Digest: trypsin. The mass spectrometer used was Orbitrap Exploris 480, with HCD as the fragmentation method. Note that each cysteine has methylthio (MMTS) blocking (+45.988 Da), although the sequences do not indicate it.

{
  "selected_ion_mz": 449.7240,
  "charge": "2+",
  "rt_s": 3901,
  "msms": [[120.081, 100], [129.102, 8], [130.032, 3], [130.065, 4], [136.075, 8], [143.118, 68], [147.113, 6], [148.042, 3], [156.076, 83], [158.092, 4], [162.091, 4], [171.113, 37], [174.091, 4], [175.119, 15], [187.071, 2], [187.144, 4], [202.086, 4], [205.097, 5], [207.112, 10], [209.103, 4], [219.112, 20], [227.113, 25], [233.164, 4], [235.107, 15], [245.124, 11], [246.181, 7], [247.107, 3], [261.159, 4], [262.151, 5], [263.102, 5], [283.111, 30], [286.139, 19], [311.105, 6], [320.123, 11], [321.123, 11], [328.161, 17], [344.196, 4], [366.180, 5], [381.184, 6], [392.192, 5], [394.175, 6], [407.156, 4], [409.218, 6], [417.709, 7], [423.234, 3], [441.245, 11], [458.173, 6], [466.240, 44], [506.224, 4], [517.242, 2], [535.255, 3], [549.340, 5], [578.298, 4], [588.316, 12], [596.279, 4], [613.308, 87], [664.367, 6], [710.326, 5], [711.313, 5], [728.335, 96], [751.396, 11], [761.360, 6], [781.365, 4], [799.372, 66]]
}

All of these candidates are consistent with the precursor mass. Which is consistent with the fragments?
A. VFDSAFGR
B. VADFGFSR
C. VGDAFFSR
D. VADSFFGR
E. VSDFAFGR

Select B (VADFGFSR).

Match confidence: high
Peak identities: 175.119 = y_1; 262.151 = y_2; 409.218 = y_3; 466.240 = y_4; 613.308 = y_5; 728.335 = y_6; 799.372 = y_7; 171.113 = b_2; 286.139 = b_3; 158.092 = y_1-NH3; 245.124 = y_2-NH3; 392.192 = y_3-NH3; 596.279 = y_5-NH3; 710.326 = y_6-H2O; 711.313 = y_6-NH3; 781.365 = y_7-H2O; 143.118 = a_2; 187.071 = internal AD; 205.097 = internal FG; 207.112 = internal FS-CO; 235.107 = internal FS; 263.102 = internal DF; 320.123 = internal DFG; 120.081 = imm(F)